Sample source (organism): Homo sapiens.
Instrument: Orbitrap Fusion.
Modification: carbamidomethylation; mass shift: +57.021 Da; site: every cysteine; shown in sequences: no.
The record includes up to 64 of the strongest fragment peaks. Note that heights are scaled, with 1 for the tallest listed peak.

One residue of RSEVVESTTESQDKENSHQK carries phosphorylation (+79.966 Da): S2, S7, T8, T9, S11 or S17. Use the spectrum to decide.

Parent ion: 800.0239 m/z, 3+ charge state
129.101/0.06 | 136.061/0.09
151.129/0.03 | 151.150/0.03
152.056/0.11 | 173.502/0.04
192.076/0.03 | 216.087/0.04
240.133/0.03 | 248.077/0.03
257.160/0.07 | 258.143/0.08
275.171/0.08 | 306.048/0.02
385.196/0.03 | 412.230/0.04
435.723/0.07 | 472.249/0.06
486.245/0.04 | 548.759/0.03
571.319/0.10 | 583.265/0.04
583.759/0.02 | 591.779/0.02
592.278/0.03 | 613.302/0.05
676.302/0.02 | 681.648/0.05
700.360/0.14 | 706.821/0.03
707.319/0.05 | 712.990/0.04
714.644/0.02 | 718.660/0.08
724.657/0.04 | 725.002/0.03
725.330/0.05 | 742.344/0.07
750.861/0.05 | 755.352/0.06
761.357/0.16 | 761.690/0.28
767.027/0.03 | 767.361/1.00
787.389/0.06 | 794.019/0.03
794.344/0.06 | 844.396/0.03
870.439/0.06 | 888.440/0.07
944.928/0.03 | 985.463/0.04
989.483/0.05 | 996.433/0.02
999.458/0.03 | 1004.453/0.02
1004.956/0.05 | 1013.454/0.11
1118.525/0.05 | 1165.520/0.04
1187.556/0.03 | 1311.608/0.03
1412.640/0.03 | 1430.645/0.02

A modification at S11 accounts for b_9+ at 989.483 and b_10+ at 1118.525, whereas one at T9 does not. b_8+ at 888.440, b_9+ at 989.483 and b_10+ at 1118.525 will fit S11 but will not fit T8. It is S11, and not S7, that fits b_7+ at 787.389, b_8+ at 888.440 and b_10+ at 1118.525. S11 is the site: RSEVVESTTES[+79.9663]QDKENSHQK.

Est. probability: 98%
Peak assignments:
767.36,precursor-H3PO4+++
700.36,b_6+
571.32,b_5+
258.14,y_2-NH3+
275.17,y_2+
435.72,y_7++
742.34,y_6+
257.16,y_2-H2O+
888.44,b_8+
870.44,y_7+
472.25,b_4+
787.39,b_7+
794.34,precursor-NH3+++
129.10,y_1-H2O+
613.30,y_5+
1118.53,b_10+
989.48,b_9+
985.46,y_8+
486.25,b_9-H2O++
412.23,y_3+
1412.64,y_12-H3PO4+
794.02,precursor-H2O+++
1187.56,b_11-H3PO4+
592.28,y_10-H3PO4++ iso1
944.93,b_17-H3PO4++
548.76,y_9-NH3++
844.40,b_15-H3PO4++
385.20,b_7-H2O++
706.82,y_12-H3PO4++
591.78,y_10-H3PO4++
1430.65,b_13-H3PO4+